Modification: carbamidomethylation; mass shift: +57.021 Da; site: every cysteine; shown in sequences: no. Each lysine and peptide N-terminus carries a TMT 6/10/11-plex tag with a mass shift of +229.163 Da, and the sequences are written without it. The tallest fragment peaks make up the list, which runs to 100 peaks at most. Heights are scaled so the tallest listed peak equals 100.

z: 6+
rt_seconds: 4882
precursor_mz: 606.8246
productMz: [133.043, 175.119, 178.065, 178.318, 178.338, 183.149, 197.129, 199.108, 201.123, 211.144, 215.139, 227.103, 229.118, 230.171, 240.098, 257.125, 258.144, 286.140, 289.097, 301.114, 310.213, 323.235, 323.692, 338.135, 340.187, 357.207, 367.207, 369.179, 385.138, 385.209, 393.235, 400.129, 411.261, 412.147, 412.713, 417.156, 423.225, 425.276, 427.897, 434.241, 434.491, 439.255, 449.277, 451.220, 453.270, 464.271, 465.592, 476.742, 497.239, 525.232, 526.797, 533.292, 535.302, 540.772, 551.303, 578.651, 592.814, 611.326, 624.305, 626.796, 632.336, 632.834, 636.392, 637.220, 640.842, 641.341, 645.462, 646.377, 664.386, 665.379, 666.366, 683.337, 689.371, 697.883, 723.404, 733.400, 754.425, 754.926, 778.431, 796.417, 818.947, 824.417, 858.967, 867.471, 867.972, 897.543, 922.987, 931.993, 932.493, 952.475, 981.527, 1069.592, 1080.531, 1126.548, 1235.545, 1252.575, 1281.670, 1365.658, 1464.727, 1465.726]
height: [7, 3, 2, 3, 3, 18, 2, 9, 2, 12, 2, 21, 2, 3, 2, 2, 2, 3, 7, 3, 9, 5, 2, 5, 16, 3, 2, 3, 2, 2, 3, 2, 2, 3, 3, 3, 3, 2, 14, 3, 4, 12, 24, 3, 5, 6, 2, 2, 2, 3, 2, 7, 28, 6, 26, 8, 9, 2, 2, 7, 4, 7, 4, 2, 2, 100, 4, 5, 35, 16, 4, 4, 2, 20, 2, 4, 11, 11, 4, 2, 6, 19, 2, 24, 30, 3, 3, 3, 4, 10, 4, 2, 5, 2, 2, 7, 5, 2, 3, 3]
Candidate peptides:
1. YASICQQN(deam)GIVPIVEPEILPDGDHDLKR - fairly confident
Modified residues: deamidation on N8
Formula: C155[13C]8H261N39[15N]2O50S
Calculated mass: 3634.9071 Da
Share of listed intensity explained: 85%
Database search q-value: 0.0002
Neutral mass: 3634.904 Da
Fragment matches:
| m/z | ion |
|---|---|
| 133.043 | Imm-C(cam) |
| 175.119 | y1 |
| 183.149 | PI-CO internal |
| 197.129 | VP internal |
| 199.108 | EP-CO internal |
| 201.123 | SI internal |
| 211.144 | PI internal |
| 227.103 | EP internal |
| 229.118 | VE internal |
| 230.171 | tag ion |
| 257.125 | QQ internal |
| 286.140 | N(deam)GI internal |
| 289.097 | CQ internal |
| 301.114 | QN(deam)G internal |
| 310.213 | IVP internal |
| 323.235 | y3^2 |
| 340.187 | PEI internal |
| 357.207 | y7^3 |
| 385.138 | PDGD internal |
| 385.209 | N(deam)GIV internal |
| 393.235 | b1 |
| 417.156 | CQQ internal |
| 427.897 | y9^3 |
| 439.255 | PIVE internal |
| 449.277 | y5^2 |
| 453.270 | PEIL internal |
| 464.271 | b2 |
| 465.592 | y10^3 |
| 533.292 | b3-H2O |
| 535.302 | y7^2 |
| 551.303 | b3 |
| 578.651 | y13^3 |
| 592.814 | y8^2 |
| 632.336 | y9-H2O^2 |
| 632.834 | y9-NH3^2 |
| 636.392 | a4 |
| 637.220 | PDGDHD internal |
| 641.341 | y9^2 |
| 645.462 | y3 |
| 646.377 | b4-H2O |
| 664.386 | b4 |
| 689.371 | y10-NH3^2 |
| 697.883 | y10^2 |
| 754.425 | y11^2 |
| 754.926 | y11^2 iso1 |
| 796.417 | a5 |
| 818.947 | y12^2 |
| 824.417 | b5 |
| 858.967 | y13-NH3^2 |
| 867.471 | y13^2 |
| 867.972 | y13^2 iso1 |
| 897.543 | y5 |
| 922.987 | y14-H2O^2 |
| 931.993 | y14^2 |
| 932.493 | y14^2 iso1 |
| 952.475 | b6 |
| 981.527 | y15^2 |
| 1069.592 | y7 |
| 1080.531 | b7 |
| 1235.545 | b9-NH3 |
| 1252.575 | b9 |
| 1281.670 | y9 |
| 1365.658 | b10 |
| 1464.727 | b11 |
| 1465.726 | b11 iso1 |

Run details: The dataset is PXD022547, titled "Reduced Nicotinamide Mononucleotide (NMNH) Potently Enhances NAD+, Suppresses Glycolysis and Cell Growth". The biological source of the sample is Homo sapiens. Sample details: material: cultured cells. The proteins underwent trypsin digestion. MS instrument: Orbitrap Fusion Lumos | fragmentation: HCD.